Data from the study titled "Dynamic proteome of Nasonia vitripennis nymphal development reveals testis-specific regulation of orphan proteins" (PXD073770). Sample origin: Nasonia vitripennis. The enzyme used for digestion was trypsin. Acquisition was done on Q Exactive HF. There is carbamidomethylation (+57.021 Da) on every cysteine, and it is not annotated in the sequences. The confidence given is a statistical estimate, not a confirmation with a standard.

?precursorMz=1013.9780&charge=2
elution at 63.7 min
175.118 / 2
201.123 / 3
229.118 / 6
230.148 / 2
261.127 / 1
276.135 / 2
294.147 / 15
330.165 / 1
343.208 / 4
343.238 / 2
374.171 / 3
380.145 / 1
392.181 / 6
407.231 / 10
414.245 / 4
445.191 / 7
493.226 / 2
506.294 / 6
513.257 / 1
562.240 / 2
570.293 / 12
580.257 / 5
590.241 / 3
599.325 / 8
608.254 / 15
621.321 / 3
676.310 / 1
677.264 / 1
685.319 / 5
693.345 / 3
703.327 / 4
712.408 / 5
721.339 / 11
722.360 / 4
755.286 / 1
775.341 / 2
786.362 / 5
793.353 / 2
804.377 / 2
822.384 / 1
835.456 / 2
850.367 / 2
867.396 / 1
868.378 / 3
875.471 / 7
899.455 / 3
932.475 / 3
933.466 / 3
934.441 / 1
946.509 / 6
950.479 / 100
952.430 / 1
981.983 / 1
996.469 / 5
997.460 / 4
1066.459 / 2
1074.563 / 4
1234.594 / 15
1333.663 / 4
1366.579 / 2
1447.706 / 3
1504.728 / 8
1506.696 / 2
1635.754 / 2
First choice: EVYMGNVCQAYLGQAPAR [99%]
Mods: only the fixed ones
Error: +0.7 ppm
Share of listed intensity explained: 26%
Backbone bonds with an ion: 14 of 17
Protein's organism: Nasonia vitripennis
Neutral mass: 2025.941 Da
Residues the ladder does not order: E1-V2, G13-Q14, P16-A17
Ion assignments: 175.118: y1, 343.208: y3, 414.245: y4, 599.325: y6, 712.408: y7, 875.471: y8, 946.509: y9, 1074.563: y10, 1234.594: y11, 1333.663: y12, 1447.706: y13, 1504.728: y14, 229.118: b2, 392.181: b3, 793.353: b7, 374.171: b3-H2O, 677.264: b6-NH3, 775.341: b7-H2O, 201.123: a2